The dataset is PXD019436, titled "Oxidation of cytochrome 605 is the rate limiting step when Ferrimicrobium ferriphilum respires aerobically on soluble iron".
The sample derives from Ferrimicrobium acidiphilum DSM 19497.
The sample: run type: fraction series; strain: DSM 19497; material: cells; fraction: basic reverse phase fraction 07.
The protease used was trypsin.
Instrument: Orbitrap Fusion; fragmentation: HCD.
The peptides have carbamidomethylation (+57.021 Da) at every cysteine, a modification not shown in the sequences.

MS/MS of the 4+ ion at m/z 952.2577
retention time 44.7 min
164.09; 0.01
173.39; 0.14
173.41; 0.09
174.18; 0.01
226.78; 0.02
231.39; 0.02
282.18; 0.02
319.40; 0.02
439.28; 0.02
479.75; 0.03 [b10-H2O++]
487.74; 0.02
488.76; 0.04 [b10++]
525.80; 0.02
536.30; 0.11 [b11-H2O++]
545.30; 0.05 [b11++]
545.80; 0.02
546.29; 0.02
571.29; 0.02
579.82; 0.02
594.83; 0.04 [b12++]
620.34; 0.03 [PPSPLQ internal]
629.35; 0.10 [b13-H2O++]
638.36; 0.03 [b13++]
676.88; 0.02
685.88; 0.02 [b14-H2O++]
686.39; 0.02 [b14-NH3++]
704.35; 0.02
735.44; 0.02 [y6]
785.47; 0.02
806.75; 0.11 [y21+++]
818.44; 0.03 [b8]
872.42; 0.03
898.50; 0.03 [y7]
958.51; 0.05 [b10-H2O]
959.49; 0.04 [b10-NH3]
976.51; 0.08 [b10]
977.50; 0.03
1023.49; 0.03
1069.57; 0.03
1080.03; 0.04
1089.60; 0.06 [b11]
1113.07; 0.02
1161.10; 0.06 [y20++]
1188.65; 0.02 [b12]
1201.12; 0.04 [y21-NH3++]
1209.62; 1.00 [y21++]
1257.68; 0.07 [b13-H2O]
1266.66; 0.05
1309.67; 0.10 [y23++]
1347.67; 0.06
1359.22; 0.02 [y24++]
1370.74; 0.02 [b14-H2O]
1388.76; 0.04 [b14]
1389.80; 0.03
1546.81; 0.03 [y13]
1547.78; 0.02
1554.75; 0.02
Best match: SSTKPAFVGTLVSLPPSPLQHDSPTSYLYFTNLLK - fairly high, 90%
Elemental formula: C177H273N41O52
Cleavages seen: 10 of 34
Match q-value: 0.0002
Source protein: Uncharacterized protein (FEAC_08730, A0A0D8FWT2)
Protein's organism: Ferrimicrobium acidiphilum